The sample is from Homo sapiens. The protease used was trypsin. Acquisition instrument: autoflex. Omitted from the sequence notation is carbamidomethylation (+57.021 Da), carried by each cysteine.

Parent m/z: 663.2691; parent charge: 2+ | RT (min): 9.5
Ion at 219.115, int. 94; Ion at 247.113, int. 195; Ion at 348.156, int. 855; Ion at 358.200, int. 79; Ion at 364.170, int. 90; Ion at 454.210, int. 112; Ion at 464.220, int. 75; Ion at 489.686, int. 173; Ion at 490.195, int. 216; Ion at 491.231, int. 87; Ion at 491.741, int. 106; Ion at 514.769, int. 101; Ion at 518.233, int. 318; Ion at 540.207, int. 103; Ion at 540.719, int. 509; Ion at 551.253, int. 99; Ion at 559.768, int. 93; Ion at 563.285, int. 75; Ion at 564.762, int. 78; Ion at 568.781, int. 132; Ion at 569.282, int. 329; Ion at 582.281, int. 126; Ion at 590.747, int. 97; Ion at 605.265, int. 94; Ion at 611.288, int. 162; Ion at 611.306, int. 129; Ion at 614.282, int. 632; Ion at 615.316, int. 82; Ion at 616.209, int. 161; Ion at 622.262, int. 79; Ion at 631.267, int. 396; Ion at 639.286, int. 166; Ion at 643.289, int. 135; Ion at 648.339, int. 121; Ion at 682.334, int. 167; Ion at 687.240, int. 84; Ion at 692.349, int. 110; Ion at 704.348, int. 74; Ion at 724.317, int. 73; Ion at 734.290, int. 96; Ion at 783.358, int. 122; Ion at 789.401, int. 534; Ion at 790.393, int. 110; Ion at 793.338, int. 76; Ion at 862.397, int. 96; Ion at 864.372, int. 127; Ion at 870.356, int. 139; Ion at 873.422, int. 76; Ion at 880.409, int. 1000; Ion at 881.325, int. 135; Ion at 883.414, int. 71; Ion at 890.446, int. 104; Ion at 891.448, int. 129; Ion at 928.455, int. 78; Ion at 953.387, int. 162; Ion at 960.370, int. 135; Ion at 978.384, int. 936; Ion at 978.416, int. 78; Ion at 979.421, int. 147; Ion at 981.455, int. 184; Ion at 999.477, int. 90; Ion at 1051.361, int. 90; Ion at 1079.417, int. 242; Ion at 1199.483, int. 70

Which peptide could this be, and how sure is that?
M[+15.9949]VTPGHACT[+79.9663]QK, probability 0.99

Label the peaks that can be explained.
m/z 219.12: a2
m/z 247.11: b2
m/z 348.16: b3
m/z 358.20: y3-98
m/z 489.69: y8(2+)
m/z 491.23: y9-98(2+)
m/z 518.23: y4-98
m/z 540.21: y9(2+)
m/z 611.29: a6
m/z 614.28: precursor-98(2+)
m/z 616.21: y4
m/z 631.27: precursor-64(2+)
m/z 639.29: b6
m/z 687.24: y5
m/z 783.36: y7-98
m/z 870.36: b8
m/z 880.41: y8-98
m/z 881.33: y7
m/z 953.39: b9-98
m/z 960.37: y8-18
m/z 978.38: y8
m/z 981.46: y9-98
m/z 1051.36: b9
m/z 1079.42: y9

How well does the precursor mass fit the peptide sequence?
Calculated m/z: 663.2725; error: -5.2 ppm.

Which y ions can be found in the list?
y4, y5, y7, y8 and y9.

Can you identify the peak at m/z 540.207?
The peak at m/z 540.207 is assigned to y9(2+), which represents the last 9 residues (TPGHACTQK), charge 2+.

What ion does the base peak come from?
m/z 880.409: y8-98, the last 8 residues (PGHACTQK), charge 1+ after loss of phosphoric acid.